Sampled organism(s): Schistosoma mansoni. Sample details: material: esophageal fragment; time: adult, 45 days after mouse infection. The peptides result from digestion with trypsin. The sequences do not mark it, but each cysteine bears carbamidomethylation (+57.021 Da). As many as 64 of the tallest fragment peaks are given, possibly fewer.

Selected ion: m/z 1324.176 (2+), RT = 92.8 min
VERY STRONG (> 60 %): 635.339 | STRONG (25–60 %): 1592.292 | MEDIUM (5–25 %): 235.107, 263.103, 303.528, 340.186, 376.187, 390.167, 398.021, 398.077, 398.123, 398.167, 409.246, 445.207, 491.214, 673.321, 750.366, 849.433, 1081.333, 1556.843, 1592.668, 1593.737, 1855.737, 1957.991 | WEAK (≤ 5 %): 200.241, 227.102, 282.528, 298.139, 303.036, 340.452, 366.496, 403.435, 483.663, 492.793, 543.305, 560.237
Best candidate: DFIDSLADVDPIEGVVLVDPEYVK
Estimated probability: 90%
Other possibilities: none in contention
Chemical formula: C121H187N25O41
Matched intensity: 52%
Bonds covered: 8 of 23
Observed mass: 2646.337 Da
Order taken from the database: D1-F2, S5-D10, P11-L17, P20-E21, Y22-K24
Peaks accounted for: int(PE) 227.10, a2 235.11, b2 263.10, int(PIE) 340.19, b3 376.19, int(PEY) 390.17, y3 409.25, b4 491.21, b5-H2O 560.24, y5 635.34, b6-H2O 673.32, y6 750.37, y7 849.43, y14 1556.84